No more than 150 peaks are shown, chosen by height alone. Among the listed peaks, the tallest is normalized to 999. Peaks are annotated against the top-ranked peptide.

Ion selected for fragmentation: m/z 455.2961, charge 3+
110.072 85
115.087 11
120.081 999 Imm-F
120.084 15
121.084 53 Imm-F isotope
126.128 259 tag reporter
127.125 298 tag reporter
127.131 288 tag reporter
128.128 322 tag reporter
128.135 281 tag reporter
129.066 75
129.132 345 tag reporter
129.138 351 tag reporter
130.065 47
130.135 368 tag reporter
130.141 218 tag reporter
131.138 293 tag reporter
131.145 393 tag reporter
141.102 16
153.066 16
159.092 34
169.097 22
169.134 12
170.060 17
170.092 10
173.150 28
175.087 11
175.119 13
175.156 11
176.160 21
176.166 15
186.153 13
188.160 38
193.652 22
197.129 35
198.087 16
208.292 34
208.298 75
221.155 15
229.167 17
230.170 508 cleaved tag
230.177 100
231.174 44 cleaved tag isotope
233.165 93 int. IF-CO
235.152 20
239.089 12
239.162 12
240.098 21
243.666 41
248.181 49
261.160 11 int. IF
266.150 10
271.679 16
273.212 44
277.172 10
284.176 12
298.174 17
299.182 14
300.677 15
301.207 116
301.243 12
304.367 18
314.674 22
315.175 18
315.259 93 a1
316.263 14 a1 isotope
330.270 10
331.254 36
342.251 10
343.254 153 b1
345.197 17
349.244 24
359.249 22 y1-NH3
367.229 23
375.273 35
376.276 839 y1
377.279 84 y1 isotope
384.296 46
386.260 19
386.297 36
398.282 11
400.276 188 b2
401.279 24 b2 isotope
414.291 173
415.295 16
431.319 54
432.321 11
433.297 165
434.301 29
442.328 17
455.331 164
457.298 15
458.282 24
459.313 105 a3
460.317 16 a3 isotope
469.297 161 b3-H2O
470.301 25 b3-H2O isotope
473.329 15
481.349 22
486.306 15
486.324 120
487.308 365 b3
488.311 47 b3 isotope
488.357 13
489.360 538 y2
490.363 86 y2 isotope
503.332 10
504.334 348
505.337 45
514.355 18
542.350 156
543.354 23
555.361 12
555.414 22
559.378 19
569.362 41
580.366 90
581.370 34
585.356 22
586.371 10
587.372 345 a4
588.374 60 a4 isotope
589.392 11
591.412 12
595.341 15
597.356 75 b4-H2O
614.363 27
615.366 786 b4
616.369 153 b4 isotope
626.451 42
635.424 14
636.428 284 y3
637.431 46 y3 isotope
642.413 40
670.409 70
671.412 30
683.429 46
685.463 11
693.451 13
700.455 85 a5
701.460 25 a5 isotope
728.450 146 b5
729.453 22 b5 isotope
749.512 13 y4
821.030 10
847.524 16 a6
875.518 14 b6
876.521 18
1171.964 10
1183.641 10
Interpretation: [TMT6plex]-LGSQIFIK[TMT6plex]
Match probability: 99%
Elemental formula: C59[13C]8H112N12[15N]2O15 | Calculated mass: 1362.8641 Da | Precursor mass error: +1.8 ppm | Share of listed intensity explained: 73% | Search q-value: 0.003 | Order not fixed by the main ion series: none

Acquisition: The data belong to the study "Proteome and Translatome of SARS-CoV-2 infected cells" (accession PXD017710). The biological material was derived from Homo sapiens. Conditions of this sample: run type: fraction series; material: cells; fraction: 8. The proteins were cleaved with trypsin. MS2 spectra: HCD, acquired on Q Exactive HF.